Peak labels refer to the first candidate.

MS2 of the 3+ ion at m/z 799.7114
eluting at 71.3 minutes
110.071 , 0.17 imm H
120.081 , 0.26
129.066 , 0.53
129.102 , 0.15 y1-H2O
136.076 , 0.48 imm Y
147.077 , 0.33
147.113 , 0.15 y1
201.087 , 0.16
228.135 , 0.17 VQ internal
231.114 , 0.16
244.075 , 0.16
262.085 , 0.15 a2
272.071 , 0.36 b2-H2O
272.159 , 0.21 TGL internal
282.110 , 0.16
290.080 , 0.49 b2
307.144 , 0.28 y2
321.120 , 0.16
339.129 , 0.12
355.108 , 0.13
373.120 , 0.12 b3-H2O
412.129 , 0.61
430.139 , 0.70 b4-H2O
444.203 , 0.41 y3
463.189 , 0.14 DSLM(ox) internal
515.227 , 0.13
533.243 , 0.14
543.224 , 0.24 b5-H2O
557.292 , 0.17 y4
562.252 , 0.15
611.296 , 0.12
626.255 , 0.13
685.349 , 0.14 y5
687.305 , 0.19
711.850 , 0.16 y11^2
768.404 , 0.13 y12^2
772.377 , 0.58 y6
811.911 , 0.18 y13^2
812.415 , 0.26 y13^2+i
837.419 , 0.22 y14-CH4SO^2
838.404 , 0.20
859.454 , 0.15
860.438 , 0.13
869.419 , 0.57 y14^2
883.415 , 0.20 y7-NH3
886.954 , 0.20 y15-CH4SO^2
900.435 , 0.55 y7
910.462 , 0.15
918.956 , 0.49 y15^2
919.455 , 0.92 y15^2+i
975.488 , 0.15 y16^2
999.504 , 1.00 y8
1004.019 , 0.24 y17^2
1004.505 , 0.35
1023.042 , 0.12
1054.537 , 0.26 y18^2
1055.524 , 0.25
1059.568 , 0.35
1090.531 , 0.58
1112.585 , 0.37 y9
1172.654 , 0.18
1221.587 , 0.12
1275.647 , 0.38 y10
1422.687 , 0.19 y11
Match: EC(cam)TGLVDSLM(ox)YIVQSQIHC(cam)K (confident, 99%)
Theoretical neutral mass: 2396.1174 Da
Backbone bonds with an ion: 18 of 19
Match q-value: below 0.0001
Neutral mass: 2396.112 Da
Stretches of unproven order: E1-C2

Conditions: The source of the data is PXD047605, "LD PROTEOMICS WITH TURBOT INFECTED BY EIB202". Sample species: Scophthalmus maximus. Sample conditions: material: liver lipid droplets; time: 48 hours post-injection; treatment: PBS injection (control). The proteins underwent trypsin digestion. Instrument and fragmentation method: Q Exactive HF, HCD.